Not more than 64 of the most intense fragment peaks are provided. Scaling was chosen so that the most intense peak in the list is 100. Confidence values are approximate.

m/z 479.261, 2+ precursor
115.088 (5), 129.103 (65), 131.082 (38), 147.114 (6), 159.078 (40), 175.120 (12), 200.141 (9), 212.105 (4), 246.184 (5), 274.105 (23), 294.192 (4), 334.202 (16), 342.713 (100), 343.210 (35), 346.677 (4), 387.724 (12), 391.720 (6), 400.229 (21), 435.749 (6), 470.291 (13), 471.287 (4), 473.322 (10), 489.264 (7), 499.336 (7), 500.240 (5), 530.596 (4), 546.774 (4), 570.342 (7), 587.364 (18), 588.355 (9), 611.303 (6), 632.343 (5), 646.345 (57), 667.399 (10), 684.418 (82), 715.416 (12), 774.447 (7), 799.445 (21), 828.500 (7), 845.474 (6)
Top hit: SADPNGIKR
Certainty: high, 99%
Formula: C39H68N14O14; Theoretical neutral mass: 956.5039 Da; Matched intensity: 58%; From protein: fructose-bisphosphate aldolase (DEACI_0562, A0A8S0WYF7); Protein positions: 157-165; Stretches of unproven order: G6-K8
Peak labels:
| m/z | ion |
|---|---|
| 342.713 | y(6) 2+ |
| 684.418 | y(6) |
| 159.078 | b(2) |
| 131.082 | a(2) |
| 274.105 | b(3) |
| 400.229 | y(7) 2+ |
| 799.445 | y(7) |
| 587.364 | y(5) |
| 334.202 | y(6)-NH3 2+ |
| 175.120 | y(1) |
| 473.322 | y(4) |
| 667.399 | y(6)-NH3 |
| 570.342 | y(5)-NH3 |
| 391.720 | y(7)-NH3 2+ |
| 435.749 | y(8) 2+ |
| 212.105 | int. PN |

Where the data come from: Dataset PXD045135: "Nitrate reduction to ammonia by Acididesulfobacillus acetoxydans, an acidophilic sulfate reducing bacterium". The origin of the sample is Acididesulfobacillus acetoxydans. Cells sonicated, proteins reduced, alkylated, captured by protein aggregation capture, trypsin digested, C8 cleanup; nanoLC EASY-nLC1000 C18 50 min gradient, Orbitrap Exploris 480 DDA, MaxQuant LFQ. Experimental condition: strain: DSM 29876; material: cells; medium: anoxic basal medium with glycerol and yeast extract; time: mid-exponential phase; treatment: sulfate as electron acceptor (20 mM sulfate). Proteins were digested with trypsin. Instrument: Orbitrap Exploris 480 (fragmentation by HCD).